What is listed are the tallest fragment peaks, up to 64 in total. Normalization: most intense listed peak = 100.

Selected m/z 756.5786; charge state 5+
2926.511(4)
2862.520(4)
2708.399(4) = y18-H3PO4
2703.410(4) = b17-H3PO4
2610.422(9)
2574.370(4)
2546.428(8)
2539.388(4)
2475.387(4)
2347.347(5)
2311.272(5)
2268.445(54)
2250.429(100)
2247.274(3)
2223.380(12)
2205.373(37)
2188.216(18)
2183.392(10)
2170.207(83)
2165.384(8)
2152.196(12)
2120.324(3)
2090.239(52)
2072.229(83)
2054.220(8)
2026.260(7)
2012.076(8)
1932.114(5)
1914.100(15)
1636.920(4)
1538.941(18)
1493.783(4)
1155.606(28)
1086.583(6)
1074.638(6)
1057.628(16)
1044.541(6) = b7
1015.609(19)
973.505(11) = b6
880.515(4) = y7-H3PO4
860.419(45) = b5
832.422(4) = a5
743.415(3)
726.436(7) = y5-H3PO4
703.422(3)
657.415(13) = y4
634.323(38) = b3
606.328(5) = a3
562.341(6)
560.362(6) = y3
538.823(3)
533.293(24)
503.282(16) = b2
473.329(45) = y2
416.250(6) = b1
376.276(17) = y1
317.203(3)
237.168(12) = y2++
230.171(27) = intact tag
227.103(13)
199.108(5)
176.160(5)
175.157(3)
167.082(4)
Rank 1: [TMT6plex]-WSMPELAEVEENK[TMT6plex]K[TMT6plex]M[Oxidation]S[Phospho]QPGS[Phospho]PSPK[TMT6plex], probability 0.99
Monoisotopic mass: 3777.8571 Da; Intensity explained: 27%; Cleavages seen: 10 of 23; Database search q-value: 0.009; Protein match: Chromodomain-helicase-DNA-binding protein 4 (CHD4, Q14839); Residues: 1516-1539; Organism: Homo sapiens; Neutral mass: 3777.857 Da

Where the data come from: Source organism: Homo sapiens. Cleavage enzyme: trypsin. Acquisition was done on Q Exactive HF-X. Processing: isotope clusters collapsed and converted to charge 1; other peaks left as measured.